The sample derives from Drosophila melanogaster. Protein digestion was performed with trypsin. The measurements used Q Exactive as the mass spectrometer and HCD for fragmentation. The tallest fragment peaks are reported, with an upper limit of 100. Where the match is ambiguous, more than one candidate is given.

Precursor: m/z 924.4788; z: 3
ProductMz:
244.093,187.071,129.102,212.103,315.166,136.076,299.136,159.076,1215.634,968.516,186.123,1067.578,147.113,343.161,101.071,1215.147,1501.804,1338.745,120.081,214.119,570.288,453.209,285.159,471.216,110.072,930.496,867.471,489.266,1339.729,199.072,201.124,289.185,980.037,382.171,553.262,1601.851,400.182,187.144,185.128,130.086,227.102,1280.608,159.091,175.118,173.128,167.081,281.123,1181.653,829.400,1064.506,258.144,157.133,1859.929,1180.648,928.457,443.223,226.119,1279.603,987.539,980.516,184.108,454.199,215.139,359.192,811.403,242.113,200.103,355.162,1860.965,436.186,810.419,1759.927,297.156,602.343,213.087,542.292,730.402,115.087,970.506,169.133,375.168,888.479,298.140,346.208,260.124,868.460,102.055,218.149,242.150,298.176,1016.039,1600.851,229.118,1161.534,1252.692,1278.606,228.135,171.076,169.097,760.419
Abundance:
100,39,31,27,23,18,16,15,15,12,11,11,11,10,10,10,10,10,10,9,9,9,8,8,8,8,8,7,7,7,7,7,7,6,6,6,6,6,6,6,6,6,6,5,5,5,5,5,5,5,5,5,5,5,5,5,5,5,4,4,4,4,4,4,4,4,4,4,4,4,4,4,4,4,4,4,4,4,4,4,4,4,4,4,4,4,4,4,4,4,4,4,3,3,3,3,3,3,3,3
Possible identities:
1. DAGVPNSTAVTSAVYSALVTHQIAEAAK [near certain]
Mods: none
Chemical formula: C120H195N33O42
Calculated monoisotopic mass: 2770.4137 Da
Precursor error: +0.3 ppm
Intensity explained: 65%
Cleavages seen: 18 of 27
Observed mass: 2770.415 Da
Annotation: 101.071 is Q immonium, 102.055 is E immonium, 110.072 is H immonium, 129.102 is y1-18, 130.086 is y1-17, 136.076 is Y immonium, 147.113 is y1, 157.133 is int AL-28, 159.076 is a2, 184.108 is int PN-28, 185.128 is int AL, 187.071 is b2, 201.124 is y2-17, 212.103 is int PN, 218.149 is y2, 228.135 is int AGV, 242.113 is int STA-18, 242.150 is int QI, 244.093 is b3, 258.144 is int SAV, 260.124 is int STA, 281.123 is int PNS-18, 289.185 is y3, 299.136 is int PNS, 315.166 is a4, 343.161 is b4, 359.192 is int STAV, 400.182 is int PNST, 471.216 is int PNSTA, 489.266 is y5, 570.288 is int PNSTAV, 602.343 is y6, 730.402 is y7, 867.471 is y8, 930.496 is y18^2, 968.516 is y9, 980.037 is y19^2, 1067.578 is y10, 1180.648 is y11, 1181.653 is y11 13C, 1215.147 is y24^2, 1338.745 is y13, 1501.804 is y14, 1600.851 is y15, 1601.851 is y15 13C